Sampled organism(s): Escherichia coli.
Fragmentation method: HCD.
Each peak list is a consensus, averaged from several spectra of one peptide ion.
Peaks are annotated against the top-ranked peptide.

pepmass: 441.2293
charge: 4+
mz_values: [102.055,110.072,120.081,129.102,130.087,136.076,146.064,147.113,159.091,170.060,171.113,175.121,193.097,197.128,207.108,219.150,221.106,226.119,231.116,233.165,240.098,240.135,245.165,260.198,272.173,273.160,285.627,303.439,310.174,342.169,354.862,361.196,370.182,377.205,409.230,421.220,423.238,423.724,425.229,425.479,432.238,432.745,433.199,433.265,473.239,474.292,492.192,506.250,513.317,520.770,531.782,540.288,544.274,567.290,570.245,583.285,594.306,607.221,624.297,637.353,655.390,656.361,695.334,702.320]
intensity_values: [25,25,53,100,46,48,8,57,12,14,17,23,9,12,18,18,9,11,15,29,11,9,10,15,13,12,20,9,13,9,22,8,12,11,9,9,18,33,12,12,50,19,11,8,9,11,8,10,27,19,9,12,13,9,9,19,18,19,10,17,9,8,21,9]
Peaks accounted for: E immonium = 102.06 | H immonium = 110.07 | y1-H2O = 129.10 | y1-NH3 = 130.09 | Y immonium = 136.08 | y1 = 147.11 | b3^2+ = 221.11 | y2 = 260.20 | b4^2+ = 285.63 | y5-H2O^2+ = 310.17 | b5^2+ = 342.17 | b3-CH4SO = 377.21 | prec-CH4SO^4+ = 425.23 | prec-CH4SO^4+ 13C = 425.48 | b7-H2O^2+ = 433.20 | y4 = 474.29 | b8^2+ = 506.25 | y9-NH3^2+ = 531.78 | y9^2+ = 540.29 | b4 = 570.25 | y5 = 637.35 | b11^2+ = 702.32
Putative peptide: RM[+15.9949]HELAEKNYDVIK - 99%
Chemical formula: C76H124N22O24S; Calculated mass: 1760.8880 Da; Matched intensity: 42%; Source protein: Threonine--tRNA ligase (thrS, P0A8M3); Residues: 123-136; Organism: Escherichia coli; Stretches of unproven order: R1-H3, A6-K8